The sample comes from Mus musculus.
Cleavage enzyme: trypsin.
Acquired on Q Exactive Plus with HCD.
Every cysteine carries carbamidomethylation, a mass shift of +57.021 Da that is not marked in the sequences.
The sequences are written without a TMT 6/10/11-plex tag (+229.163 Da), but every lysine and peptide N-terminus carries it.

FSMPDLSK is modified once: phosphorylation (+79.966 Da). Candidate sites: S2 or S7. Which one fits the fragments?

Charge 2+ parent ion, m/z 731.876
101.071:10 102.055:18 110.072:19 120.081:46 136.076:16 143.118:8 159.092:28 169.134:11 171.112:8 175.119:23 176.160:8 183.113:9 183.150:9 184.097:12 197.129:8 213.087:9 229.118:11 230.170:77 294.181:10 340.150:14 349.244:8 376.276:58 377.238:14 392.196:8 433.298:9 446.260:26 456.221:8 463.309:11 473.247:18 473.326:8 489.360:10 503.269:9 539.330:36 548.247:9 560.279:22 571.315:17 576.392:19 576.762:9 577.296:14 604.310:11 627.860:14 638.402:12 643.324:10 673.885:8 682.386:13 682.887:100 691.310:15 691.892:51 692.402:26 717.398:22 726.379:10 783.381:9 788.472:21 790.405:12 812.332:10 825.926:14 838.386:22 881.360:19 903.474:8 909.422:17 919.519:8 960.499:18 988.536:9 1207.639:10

The evidence from y2 at 463.309, y3 at 576.392 and y5 at 788.472 fits S2 and not S7. Result: site S2, FS(+79.97)MPDLSK.

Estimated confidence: secure, 99%
Peak annotations:
| m/z | ion |
|---|---|
| 120.081 | imm F |
| 230.170 | tag ion |
| 349.244 | a1 |
| 376.276 | y1 |
| 377.238 | b1 |
| 446.260 | b2-98 |
| 463.309 | y2 |
| 576.392 | y3 |
| 577.296 | b3-98 |
| 682.887 | p-98^2 |
| 788.472 | y5 |
| 919.519 | y6 |
| 988.536 | y7-98 |